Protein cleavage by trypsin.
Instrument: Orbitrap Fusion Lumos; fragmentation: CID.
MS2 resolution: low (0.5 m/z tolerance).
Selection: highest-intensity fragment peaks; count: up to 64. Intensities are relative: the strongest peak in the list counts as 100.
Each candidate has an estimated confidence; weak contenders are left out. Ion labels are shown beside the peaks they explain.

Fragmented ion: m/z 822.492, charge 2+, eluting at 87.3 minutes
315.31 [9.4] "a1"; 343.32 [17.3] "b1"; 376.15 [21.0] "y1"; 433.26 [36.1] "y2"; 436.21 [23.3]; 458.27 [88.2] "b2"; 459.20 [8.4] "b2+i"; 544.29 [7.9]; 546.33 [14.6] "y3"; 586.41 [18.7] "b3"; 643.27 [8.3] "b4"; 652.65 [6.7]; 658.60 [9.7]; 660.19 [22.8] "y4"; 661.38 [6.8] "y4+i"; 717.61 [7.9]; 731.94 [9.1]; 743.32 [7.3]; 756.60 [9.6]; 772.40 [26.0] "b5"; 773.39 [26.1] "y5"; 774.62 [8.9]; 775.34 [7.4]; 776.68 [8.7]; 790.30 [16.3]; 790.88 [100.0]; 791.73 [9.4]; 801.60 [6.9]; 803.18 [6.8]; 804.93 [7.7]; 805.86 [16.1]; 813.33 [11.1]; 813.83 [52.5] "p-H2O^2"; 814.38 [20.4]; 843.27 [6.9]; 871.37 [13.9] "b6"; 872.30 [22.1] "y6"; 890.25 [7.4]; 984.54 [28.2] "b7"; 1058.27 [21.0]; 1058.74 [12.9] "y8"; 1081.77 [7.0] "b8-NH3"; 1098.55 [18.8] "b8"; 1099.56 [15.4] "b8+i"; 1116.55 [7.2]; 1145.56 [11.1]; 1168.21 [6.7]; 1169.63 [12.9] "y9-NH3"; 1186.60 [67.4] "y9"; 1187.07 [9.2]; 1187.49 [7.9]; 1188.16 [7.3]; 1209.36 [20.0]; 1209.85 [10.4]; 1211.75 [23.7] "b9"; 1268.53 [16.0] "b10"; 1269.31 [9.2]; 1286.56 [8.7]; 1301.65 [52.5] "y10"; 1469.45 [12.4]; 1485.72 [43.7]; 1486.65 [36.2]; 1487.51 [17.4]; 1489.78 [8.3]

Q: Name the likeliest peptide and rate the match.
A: (tmt)-IDQGEVLNIGK(tmt) 99%

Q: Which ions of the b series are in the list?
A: b1, b2, b3, b4, b5, b6, b7, b8, b9 and b10.

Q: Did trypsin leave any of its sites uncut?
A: No, none.

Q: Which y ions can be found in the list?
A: y1, y2, y3, y4, y5, y6, y8, y9 and y10.